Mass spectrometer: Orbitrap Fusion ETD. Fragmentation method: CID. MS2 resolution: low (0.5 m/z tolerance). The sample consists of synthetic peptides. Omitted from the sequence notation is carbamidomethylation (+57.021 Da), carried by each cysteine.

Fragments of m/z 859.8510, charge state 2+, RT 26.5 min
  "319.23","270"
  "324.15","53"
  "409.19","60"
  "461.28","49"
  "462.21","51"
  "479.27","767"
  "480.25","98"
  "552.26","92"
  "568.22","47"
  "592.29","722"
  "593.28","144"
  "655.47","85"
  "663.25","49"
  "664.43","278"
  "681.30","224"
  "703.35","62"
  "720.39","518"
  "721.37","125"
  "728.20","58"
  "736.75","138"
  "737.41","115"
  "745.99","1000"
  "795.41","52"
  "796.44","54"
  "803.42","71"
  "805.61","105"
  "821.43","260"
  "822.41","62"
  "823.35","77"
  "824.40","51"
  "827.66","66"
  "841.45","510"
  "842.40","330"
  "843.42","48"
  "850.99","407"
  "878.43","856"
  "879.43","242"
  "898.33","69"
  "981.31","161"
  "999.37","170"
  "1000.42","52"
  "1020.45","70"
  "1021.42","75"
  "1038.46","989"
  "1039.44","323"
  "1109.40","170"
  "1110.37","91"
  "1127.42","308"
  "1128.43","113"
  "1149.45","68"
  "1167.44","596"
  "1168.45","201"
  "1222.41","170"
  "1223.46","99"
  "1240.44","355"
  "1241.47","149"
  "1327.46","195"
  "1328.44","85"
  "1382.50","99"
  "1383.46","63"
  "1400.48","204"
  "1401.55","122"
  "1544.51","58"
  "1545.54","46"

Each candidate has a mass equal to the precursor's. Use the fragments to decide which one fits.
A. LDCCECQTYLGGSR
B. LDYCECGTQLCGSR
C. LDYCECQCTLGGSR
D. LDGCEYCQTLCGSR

B fits best. Looking at matched b and y ions, we get 5 for A, 21 for B, 13 for C and 12 for D.

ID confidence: firm
Fragment assignments: 319.23: y3; 461.28: y4-18; 462.21: y4-17; 479.27: y4; 480.25: y4 isotope; 552.26: b4; 592.29: y5; 593.28: y5 isotope; 655.47: y11-18(2+); 663.25: b5-18; 664.43: y11(2+); 681.30: b5; 703.35: y6-17; 720.39: y6; 721.37: y6 isotope; 745.99: y12(2+); 821.43: y7; 822.41: y7 isotope; 823.35: b6-18; 824.40: b6-18 isotope; 841.45: b6; 842.40: b6 isotope; 850.99: precursor-18(2+); 878.43: y8; 879.43: y8 isotope; 898.33: b7; 981.31: b8-18; 999.37: b8; 1000.42: b8 isotope; 1020.45: y9-18; 1021.42: y9-17; 1038.46: y9; 1039.44: y9 isotope; 1109.40: b9-18; 1127.42: b9; 1128.43: b9 isotope; 1149.45: y10-18; 1167.44: y10; 1168.45: y10 isotope; 1222.41: b10-18; 1240.44: b10; 1241.47: b10 isotope; 1327.46: y11; 1328.44: y11 isotope; 1382.50: b11-18; 1400.48: b11; 1401.55: b11 isotope; 1544.51: b13; 1545.54: b13 isotope